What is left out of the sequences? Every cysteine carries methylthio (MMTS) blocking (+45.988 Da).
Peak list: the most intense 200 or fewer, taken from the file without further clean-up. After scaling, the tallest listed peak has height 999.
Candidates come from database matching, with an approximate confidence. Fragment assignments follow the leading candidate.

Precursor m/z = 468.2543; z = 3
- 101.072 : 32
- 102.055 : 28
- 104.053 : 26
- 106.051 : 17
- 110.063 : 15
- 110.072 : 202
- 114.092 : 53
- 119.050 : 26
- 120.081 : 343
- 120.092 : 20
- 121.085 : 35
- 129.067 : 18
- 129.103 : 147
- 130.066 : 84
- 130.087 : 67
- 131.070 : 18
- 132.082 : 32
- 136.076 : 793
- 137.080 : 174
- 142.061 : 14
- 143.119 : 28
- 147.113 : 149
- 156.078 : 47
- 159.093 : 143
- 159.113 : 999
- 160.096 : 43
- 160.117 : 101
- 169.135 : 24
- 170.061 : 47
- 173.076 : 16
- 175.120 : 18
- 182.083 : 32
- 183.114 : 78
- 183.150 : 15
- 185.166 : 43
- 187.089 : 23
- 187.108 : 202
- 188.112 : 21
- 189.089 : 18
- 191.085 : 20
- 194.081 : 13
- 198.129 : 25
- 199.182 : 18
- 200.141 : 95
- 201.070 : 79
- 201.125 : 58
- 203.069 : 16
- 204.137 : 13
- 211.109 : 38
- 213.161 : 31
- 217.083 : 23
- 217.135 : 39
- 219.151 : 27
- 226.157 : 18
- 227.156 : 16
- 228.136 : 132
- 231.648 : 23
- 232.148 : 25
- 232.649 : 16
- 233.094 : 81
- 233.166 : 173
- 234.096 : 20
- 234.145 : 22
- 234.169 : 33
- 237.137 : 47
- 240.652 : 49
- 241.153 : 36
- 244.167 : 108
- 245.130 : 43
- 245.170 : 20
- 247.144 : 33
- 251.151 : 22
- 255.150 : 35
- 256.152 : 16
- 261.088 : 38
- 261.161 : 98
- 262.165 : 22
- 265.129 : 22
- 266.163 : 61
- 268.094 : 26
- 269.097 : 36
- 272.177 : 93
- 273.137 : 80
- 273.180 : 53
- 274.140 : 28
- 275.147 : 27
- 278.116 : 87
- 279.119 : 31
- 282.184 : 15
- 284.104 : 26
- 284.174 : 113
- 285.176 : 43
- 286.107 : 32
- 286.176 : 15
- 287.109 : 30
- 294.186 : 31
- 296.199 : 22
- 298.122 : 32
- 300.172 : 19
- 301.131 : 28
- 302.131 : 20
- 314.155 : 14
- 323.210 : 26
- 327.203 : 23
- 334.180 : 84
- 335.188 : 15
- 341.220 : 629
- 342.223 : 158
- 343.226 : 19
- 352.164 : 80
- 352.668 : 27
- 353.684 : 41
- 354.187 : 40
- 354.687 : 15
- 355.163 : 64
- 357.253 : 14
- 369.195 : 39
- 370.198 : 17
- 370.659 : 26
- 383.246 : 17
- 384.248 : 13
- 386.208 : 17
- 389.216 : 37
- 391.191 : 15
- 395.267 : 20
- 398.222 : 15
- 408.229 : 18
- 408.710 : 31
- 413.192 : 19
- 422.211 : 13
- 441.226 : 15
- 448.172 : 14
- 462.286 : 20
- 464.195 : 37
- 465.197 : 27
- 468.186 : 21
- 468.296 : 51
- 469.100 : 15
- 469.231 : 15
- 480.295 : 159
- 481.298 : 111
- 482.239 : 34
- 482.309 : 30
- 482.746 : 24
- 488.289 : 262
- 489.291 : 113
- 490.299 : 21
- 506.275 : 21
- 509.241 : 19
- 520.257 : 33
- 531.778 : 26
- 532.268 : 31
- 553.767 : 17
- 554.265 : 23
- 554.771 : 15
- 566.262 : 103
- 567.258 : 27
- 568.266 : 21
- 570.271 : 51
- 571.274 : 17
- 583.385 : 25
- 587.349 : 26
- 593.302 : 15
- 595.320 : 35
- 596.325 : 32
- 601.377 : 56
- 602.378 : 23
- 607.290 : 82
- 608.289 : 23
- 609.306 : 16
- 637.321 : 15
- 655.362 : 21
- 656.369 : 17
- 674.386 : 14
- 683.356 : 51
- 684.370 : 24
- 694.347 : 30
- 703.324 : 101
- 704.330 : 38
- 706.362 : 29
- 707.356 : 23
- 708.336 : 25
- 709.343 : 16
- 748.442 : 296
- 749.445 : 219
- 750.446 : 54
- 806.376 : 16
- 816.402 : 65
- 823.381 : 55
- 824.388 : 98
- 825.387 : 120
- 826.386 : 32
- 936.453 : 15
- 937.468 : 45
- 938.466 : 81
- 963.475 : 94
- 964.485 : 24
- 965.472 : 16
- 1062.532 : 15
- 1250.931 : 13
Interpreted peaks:
147.11: y1 +K
234.15: y2 +S
422.21: y4 +GM
509.24: y5 +S
566.26: y6 +G
703.32: y7 +H
352.16: y7(2+)
816.40: y8 +L
408.71: y8(2+)
963.48: y9 +F
482.24: y9(2+)
1062.53: y10 +V
531.78: y10(2+)
228.14: b2 +LN
341.22: b3 +L
587.35: b5 +VF
129.10: y1-18
130.09: y1-17
211.11: b2-17
323.21: b3-18
200.14: a2
327.20: NLV internal
398.22: FLH internal
104.05: imm M
110.07: imm H
120.08: imm F
121.09: imm F 13C
342.22: b3 13C
343.23: b3 13C2
352.67: y7(2+) 13C
704.33: y7 13C
964.49: y9 13C
Assignment: LNLVFLHGSGMSK, probability 0.99
Modified residues: none; Theoretical neutral mass: 1401.7439 Da; Precursor mass error: -2.0 ppm; Matched intensity: 24%; Bonds covered: 10 of 12; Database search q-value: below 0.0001; Protein: Peroxisomal membrane protein LPX1 (LPX1, Q12405); Protein positions: 53-65; Protein's organism: Saccharomyces cerevisiae; Order not shown by the fragments: L1-N2, G10-M11

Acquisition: The material is from Saccharomyces cerevisiae. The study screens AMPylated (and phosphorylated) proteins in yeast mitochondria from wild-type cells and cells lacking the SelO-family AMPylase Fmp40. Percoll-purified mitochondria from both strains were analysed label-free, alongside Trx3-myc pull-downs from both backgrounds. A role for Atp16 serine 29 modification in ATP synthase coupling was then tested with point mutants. Sample details: material: mitochondria; method: Orbitrap Exploris 480, DDA positive mode. Proteolysis was carried out with trypsin.